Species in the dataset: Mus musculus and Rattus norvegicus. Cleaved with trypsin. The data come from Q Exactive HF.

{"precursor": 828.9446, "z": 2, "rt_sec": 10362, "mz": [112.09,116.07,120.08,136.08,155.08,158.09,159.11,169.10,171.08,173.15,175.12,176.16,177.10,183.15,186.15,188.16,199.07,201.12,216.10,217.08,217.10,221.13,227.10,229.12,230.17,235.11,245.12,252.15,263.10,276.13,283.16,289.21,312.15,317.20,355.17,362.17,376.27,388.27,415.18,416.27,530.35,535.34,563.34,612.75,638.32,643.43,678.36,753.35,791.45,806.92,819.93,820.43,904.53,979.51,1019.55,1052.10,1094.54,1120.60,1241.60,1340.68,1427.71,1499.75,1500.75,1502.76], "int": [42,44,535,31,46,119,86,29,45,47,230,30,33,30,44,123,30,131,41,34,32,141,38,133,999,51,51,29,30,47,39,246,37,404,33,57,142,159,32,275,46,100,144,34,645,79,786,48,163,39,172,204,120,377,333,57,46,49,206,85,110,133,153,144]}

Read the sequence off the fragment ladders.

Taking the precursor at m/z 828.9446 with its charge of 2+, we get a neutral mass of 1655.875 Da.

y series | from C-terminus | start H2O + H+ (19.018):
y1 175.12: +156.10 = R
y? 638.32: +463.20 = an unassigned stretch
y? 753.35: +115.03 = D
y? 979.51: +226.16 = tentatively L/I + L/I
y? 1094.54: +115.03 = D
y? 1241.60: +147.06 = F
y? 1340.68: +99.08 = V
The whole peptide (MH+) lies 316.20 above the last y ion, matching S with the terminal +229.16

The b series goes from the N-terminus, and its starting value is a proton (1.007):
b1 317.20: +316.19 = S with the terminal +229.16
b2 416.27: +99.07 = V
b3 563.34: +147.07 = F
b4 678.36: +115.02 = D
b5 791.45: +113.09 = L/I
b6 904.53: +113.08 = L/I
b7 1019.55: +115.02 = D
b8 1120.60: +101.05 = T

Joining the ladders at b 1120.60 and y 175.12: 362.17 = an unassigned stretch

Partial sequence: [TMT6plex]-SVFDLLDT<gap 362.17>R. Each L may be isoleucine.

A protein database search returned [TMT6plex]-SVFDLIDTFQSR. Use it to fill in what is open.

362.17: FQS, 362.159 by calculation
Total: 1655.872 Da calculated, 1655.875 Da from the precursor.

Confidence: 90%
Explained peaks: 230.17 intact tag, 678.36 b(4), 638.32 y(5), 120.08 imm(F), 317.20 b(1), 979.51 y(8), 1019.55 b(7), 416.27 b(2), 289.21 a(1), 175.12 y(1), 1241.60 y(10), 820.43 prec-17^2, 819.93 prec-18^2, 791.45 b(5), 388.27 a(2), 563.34 b(3), 229.12 int DL, 201.12 int DL-28, 904.53 b(6), 158.09 y(1)-17, 535.34 a(3), 1340.68 y(11), 362.17 int VFD, 235.11 int FD-28, 245.12 y(2)-17, 1120.60 b(8), 753.35 y(6), 276.13 int FQ, 1094.54 y(9), 112.09 imm(R-17), 216.10 int QS, 217.08 int DT, 263.10 int FD, 199.07 int DT-18